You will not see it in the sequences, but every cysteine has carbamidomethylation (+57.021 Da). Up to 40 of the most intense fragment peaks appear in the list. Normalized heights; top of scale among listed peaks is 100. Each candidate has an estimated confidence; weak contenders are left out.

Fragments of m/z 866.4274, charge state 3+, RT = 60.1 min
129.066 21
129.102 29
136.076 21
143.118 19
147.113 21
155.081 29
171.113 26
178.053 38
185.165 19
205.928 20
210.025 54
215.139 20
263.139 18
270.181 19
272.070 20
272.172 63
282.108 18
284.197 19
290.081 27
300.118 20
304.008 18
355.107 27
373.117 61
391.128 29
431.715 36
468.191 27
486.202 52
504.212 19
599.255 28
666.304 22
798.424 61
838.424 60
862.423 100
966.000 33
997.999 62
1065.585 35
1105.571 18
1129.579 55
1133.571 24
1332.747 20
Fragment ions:
y5: 666.304
y7: 862.423
y7++: 431.715
y10: 1129.579
y18++: 997.999
b2: 290.081
b3: 391.128
b4: 504.212
y7-CH4SO: 798.424
y10-CH4SO: 1065.585
y13-CH4SO: 1332.747
y18-CH4SO++: 966.000
b2-H2O: 272.070
b3-H2O: 373.117
b4-H2O: 486.202
internal PSNHY: 599.255
Imm-Y: 136.076
Ranked matches:
1. ECTIVPSNHYGPIPGIPVGTM(ox)WR (confidence 90%)
Formula: C116H177N31O33S2 | Calculated monoisotopic mass: 2596.2566 Da | Bonds covered: 7 of 22 | Protein match: E3 ubiquitin-protein ligase UHRF1 (UHRF1, Q96T88) | Protein positions: 409-431 | Neutral mass: 2596.260 Da | Order not shown by the fragments: E1-C2, P6-I13, P14-I16, P17-V18, G19-R23

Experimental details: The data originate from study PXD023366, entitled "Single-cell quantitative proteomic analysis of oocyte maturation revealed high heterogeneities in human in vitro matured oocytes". The sample analysed here came from Homo sapiens. Experimental condition: material: oocyte (single cell); time: metaphase II; treatment: in vitro maturation. Proteins were proteolysed with trypsin. Data were collected with HCD fragmentation on Q Exactive HF.